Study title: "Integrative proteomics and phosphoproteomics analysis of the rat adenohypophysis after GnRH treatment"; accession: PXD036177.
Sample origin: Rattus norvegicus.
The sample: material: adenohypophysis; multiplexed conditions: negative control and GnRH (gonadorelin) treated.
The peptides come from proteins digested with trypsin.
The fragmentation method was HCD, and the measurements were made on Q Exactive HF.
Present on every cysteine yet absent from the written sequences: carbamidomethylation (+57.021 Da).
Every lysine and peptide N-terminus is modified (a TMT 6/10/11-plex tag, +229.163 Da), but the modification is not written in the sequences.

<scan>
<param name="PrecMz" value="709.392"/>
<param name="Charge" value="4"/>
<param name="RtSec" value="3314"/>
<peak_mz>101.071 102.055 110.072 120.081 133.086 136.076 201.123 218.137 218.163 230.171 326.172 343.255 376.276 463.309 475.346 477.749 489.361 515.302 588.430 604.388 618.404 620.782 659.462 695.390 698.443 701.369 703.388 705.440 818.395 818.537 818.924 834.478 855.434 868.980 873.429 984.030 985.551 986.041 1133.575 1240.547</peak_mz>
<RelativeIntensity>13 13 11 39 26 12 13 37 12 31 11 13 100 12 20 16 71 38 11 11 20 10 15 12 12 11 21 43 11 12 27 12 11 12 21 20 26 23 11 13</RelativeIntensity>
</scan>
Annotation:
mz,ion
376.276,y1 +K
489.361,y2 +L
618.404,y3 +E
705.440,y4 +S
515.302,b3 +GEV
873.429,b6 +PCT
855.434,b6-H2O
201.123,internal TV
326.172,internal EVP
102.055,imm E
120.081,imm F
230.171,cleaved tag
Suggested sequence: GEVPCTVTTAFPLDEAVLSELK (confidence 90%)
Mods: only the fixed ones
Molecular formula: C121[13C]8H210N26[15N]2O40S
Theoretical neutral mass: 2833.5189 Da
Bond coverage: 6 of 21
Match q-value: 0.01
Precursor neutral mass: 2833.539 Da